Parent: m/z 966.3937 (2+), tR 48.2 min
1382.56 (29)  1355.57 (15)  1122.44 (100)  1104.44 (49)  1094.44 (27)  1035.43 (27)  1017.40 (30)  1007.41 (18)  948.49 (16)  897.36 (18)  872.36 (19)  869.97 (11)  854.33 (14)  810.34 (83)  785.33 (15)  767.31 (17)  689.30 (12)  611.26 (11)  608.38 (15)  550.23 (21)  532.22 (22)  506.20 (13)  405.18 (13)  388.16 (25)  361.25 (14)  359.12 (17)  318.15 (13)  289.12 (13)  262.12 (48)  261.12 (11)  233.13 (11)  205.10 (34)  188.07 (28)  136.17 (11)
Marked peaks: 205.10 y1 | 262.12 y2 | 550.23 y6 | 810.34 y8 | 897.36 y9 | 611.26 b7 | 785.33 b9 | 872.36 b10 | 1035.43 b11 | 1122.44 b12 | 1382.56 b14 | 388.16 y4-H2O | 532.22 y6-H2O | 767.31 b9-H2O | 854.33 b10-H2O | 1017.40 b11-H2O | 1104.44 b12-H2O | 289.12 internal-GSGS | 318.15 internal-PYG | 405.18 internal-SPYG
Peptide: HGSGSGQSSSYSPYGSGSGW
ID confidence: very likely
Alternatives: none in contention
Formula: C81H110N24O32
Calculated monoisotopic mass: 1930.7718 Da
Bond coverage: 8 of 19
Source protein: Hornerin (HRNR, Q86YZ3)
Species: Homo sapiens
Measured neutral mass: 1930.773 Da
Residues whose order the peaks leave open: H1-Q7, P13-Y14, G15-S18

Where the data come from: Species sampled: Homo sapiens. Experimental condition: material: laser-microdissected kidney biopsy tissue (FFPE); clinical group: idiopathic nephrotic syndrome. Digestion enzyme: trypsin. Mass spectrometer Orbitrap Exploris 480, fragmentation HCD.